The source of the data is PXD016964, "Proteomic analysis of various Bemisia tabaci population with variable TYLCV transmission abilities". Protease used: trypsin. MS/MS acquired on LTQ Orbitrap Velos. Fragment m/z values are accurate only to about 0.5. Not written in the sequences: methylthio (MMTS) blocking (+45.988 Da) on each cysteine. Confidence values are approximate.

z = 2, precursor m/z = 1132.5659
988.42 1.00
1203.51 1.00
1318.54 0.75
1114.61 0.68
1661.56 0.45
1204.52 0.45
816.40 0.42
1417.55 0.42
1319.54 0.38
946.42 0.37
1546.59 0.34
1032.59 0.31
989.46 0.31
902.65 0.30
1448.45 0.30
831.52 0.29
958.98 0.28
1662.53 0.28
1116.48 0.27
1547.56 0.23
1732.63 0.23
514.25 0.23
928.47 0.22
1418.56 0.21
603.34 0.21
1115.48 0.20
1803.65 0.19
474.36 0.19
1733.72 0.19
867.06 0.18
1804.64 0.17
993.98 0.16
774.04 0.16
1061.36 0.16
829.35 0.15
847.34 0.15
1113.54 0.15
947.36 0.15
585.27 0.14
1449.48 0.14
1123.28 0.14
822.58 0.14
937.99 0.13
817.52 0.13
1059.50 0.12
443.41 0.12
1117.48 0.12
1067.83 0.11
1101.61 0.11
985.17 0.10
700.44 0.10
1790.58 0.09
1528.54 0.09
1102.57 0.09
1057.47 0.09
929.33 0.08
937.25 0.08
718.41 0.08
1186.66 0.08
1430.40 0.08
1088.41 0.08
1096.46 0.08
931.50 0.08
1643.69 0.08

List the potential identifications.
EAFLAADEVDSKGDNVETLIK
Probability: 99%
Lower-ranked matches: none

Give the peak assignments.
988.42  y9
1203.51  y11
1318.54  y12
1661.56  y15 or b16
1204.52  y11 M+1
816.40  y7
1417.55  y13
1319.54  y12 M+1
946.42  b9
1546.59  y14
1032.59  y19^2
989.46  y9 M+1
902.65  y17^2
1448.45  b14
831.52  y15^2 or b16^2
958.98  y18^2
1116.48  y10
1547.56  y14 M+1
1732.63  y16
514.25  b5-18
928.47  b9-18
1418.56  y13 M+1
603.34  y5 or b6
1803.65  y17
474.36  y4
1733.72  y16 M+1
867.06  y16^2
1804.64  y17 M+1
774.04  y14^2
1061.36  b10
829.35  b8-18
847.34  b8
947.36  b9 M+1
585.27  b6-18 or y5-18
1449.48  b14 M+1
1123.28  p-18^2
817.52  y7 M+1
1117.48  y10 M+1
1067.83  y20^2
700.44  y13-18^2 or b7-18
1790.58  b17
929.33  b9-18 M+1
718.41  b7
1430.40  b14-18
931.50  y8

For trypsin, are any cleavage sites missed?
1, C-terminal to K12.

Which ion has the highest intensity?
Ion: y9. m/z: 988.42. Corresponds to the last 9 residues (GDNVETLIK), charge 1+.

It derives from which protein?
SH3 domain-containing protein (BEMITA_LOCUS3371, A0A9P0CBB6), residues 1494 to 1514.

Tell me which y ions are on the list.
y4, y7, y8, y9, y10, y11, y12, y13, y14, y16, y17, y18, y19 and y20.